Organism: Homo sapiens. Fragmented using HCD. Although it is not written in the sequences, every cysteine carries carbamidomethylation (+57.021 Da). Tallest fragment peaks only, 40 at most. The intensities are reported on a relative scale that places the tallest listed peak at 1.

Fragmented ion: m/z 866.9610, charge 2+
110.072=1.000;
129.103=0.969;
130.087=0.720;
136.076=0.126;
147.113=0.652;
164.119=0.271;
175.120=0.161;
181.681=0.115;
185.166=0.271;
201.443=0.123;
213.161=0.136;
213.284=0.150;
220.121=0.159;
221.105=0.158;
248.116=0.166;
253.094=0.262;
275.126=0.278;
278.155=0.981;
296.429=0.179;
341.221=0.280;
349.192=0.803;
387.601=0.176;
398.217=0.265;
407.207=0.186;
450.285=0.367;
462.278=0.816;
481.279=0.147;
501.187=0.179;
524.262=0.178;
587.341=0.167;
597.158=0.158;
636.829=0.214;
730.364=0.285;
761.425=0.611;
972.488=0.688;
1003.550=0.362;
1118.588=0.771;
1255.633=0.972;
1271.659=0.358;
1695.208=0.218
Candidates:
* VIQHHDLEGLEIAMK (99%)
PTMs: none; Molecular formula: C76H125N21O23S; Theoretical neutral mass: 1731.8978 Da; Mass error: +5.6 ppm; Bonds covered: 10 of 14; Source protein: E3 ubiquitin-protein ligase MYCBP2 (MYCBP2, O75592); Protein positions: 3547-3561; Organism: Homo sapiens; Neutral mass: 1731.907 Da; Residues the ladder does not order: V1-I2, L7-E8, G9-E11
Ion assignments:
- imm(H), 110.072
- y2, 278.155
- y11, 1255.633
- y1-H2O, 129.103
- y4, 462.278
- y3, 349.192
- y10, 1118.588
- y1-NH3, 130.087
- b8, 972.488
- y1, 147.113
- y7, 761.425
- y9, 1003.550
- b11, 1271.659
- b6, 730.364
- b3, 341.221
- internal HH, 275.126
- a2, 185.166
- internal HD, 253.094
- b2, 213.161